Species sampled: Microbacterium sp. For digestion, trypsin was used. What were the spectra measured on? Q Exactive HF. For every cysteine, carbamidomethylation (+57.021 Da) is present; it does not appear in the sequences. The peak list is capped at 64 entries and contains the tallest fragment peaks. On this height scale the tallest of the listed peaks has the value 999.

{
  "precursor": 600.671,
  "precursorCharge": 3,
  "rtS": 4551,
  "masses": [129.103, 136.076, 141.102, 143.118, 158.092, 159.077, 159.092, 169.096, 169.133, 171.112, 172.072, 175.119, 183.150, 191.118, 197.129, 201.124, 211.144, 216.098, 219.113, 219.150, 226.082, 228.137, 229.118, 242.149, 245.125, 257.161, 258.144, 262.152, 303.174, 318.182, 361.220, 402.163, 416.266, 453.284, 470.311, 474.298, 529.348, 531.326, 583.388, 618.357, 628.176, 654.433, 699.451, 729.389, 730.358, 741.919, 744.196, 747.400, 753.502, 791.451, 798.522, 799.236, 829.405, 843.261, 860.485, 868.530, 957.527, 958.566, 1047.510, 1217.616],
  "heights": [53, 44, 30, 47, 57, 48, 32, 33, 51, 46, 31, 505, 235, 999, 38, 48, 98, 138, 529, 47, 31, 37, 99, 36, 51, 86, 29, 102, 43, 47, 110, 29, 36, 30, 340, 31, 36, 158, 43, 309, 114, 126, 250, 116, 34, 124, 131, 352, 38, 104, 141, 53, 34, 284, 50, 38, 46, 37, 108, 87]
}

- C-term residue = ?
  R = arginine.

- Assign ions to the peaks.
  - 175.119: y1
- 470.311: y4
- 583.388: y5
- 654.433: y6
- 753.502: y7
- 868.530: y8
- 741.919: y13 2+
- 791.451: y14 2+
- 219.113: b2
- 318.182: b3
- 1047.510: b9
- 1217.616: b11
- 158.092: y1-NH3
- 257.161: y2-NH3
- 453.284: y4-NH3
- 191.118: a2
- 143.118: int(VA-CO)
- 169.133: int(PV-CO)
- 171.112: int(VA)
- 183.150: int(LP-CO)
- 197.129: int(PV)
- 201.124: int(VT)
- 211.144: int(LP)
- 229.118: int(VE)

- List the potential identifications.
  AFVEEVTRDVALPVVR, confident, 99%

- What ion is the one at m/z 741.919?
  The ion y13 2+ accounts for m/z 741.919: the last 13 residues (EEVTRDVALPVVR), charge 2+.

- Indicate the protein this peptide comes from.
  Phosphoribosylamine--glycine ligase (purD, A0AAJ5VC76, Microbacterium maritypicum), residues 239 to 254.

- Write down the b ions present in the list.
  b2, b3, b9 and b11.

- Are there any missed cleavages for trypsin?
  1 found, after R8.